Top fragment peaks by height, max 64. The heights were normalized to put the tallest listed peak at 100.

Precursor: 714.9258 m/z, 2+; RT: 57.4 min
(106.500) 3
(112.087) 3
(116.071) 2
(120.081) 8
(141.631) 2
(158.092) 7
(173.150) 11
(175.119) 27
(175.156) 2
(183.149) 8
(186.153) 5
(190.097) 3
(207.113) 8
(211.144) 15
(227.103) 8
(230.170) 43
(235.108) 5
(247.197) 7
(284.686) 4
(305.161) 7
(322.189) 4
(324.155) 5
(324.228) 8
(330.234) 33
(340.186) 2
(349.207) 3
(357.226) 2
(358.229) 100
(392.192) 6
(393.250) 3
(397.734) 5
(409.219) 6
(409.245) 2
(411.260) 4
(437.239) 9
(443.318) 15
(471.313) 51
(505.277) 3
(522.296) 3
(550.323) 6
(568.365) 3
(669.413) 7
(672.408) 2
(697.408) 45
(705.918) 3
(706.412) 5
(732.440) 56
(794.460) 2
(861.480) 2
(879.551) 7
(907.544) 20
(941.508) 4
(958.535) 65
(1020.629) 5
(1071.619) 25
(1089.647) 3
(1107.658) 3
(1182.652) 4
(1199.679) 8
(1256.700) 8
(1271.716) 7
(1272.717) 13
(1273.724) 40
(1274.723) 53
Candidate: (+229.16)-QLPEPLISFR, high, 99%
Elemental formula: C64[13C]4H110N15[15N]O17
Explained intensity: 77%
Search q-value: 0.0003
Neutral mass: 1427.837 Da
Annotated peaks: imm(R-NH3) = 112.087, imm(F) = 120.081, y1-NH3 = 158.092, y1 = 175.119, int(LP-CO) = 183.149, int(SF-CO) = 207.113, int(LP) = 211.144, int(PE) = 227.103, cleaved tag = 230.170, int(SF) = 235.108, y2-NH3 = 305.161, y2 = 322.189, int(PEP) = 324.155, int(PLI) = 324.228, a1 = 330.234, int(LPE) = 340.186, b1 = 358.229, y3-NH3 = 392.192, y3 = 409.219, int(PLIS) = 411.260, int(LPEP) = 437.239, a2 = 443.318, b2 = 471.313, y4-NH3 = 505.277, int(PEPLI) = 550.323, b3 = 568.365, a4 = 669.413, b4 = 697.408, precursor-H2O++ = 705.918, precursor-NH3++ = 706.412, y6 = 732.440, b5 = 794.460, y7 = 861.480, a6 = 879.551, b6 = 907.544, y8-NH3 = 941.508, y8 = 958.535, b7 = 1020.629, y9 = 1071.619, b8-H2O = 1089.647, b8 = 1107.658

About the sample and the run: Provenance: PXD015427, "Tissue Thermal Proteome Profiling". The biological source of the sample is Rattus norvegicus. Proteins were cut into peptides with trypsin. Acquired on Q Exactive with HCD.